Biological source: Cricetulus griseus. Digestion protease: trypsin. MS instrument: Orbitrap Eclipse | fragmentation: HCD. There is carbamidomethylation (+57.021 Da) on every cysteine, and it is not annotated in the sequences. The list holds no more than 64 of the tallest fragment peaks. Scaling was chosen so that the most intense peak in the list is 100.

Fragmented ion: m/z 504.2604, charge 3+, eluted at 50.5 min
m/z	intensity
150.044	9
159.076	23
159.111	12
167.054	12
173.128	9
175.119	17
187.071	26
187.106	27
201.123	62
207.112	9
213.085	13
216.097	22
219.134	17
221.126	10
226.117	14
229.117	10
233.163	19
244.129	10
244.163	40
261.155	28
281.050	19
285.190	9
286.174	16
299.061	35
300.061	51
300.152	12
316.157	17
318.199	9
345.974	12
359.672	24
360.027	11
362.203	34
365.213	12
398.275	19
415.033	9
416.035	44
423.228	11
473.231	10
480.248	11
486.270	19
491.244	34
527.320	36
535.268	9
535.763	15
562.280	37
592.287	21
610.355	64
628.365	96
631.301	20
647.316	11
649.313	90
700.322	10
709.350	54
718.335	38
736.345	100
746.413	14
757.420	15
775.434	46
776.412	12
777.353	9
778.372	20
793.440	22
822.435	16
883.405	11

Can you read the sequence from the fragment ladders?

Neutral mass 1509.759 Da (precursor m/z 504.2604, 3+).

y series, C-terminal end first, starting from the mass of water plus a proton (19.018):
y2 261.155: +242.137 = a gap (could be E + L/I, or K + N, in either order)
y3 362.203: +101.048 = T
y4 491.244: +129.041 = E
y5 592.287: +101.043 = T
y6 649.313: +57.026 = G
y7 736.345: +87.032 = S
y8 883.405: +147.060 = F
From the final y ion to the whole peptide (MH+): 627.36 = a gap, left open

b ladder, read from the N-terminal end, beginning with a proton (1.007):
b(n) 285.190: +284.183 = a gap (could be K + R, in either order)
b(n) 398.275: +113.085 = L/I
b(n) 527.320: +129.045 = E
b(n) 628.365: +101.045 = T
b(n) 775.434: +147.069 = F

That gives {284.183}LETFSGTET{242.137}; these steps do not settle the rest. Leu and Ile weigh the same, so both are written L.

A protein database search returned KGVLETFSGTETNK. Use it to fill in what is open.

KGV accounts for the 284.183 gap (calc. 284.185).
NK accounts for the 242.137 gap (calc. 242.138).
The whole peptide comes to 1509.767 Da, against 1509.759 measured.

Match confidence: very strong, 99%
Assigned peaks: 261.16 (y2), 362.20 (y3), 491.24 (y4), 592.29 (y5), 649.31 (y6), 736.35 (y7), 883.41 (y8), 285.19 (b3), 398.28 (b4), 527.32 (b5), 628.37 (b6), 775.43 (b7), 244.13 (y2-NH3), 473.23 (y4-H2O), 631.30 (y6-H2O), 316.16 (y6-H2O++), 718.34 (y7-H2O), 359.67 (y7-H2O++), 610.36 (b6-H2O), 757.42 (b7-H2O), 423.23 (b8-NH3++), 159.08 (int GT), 216.10 (int TN)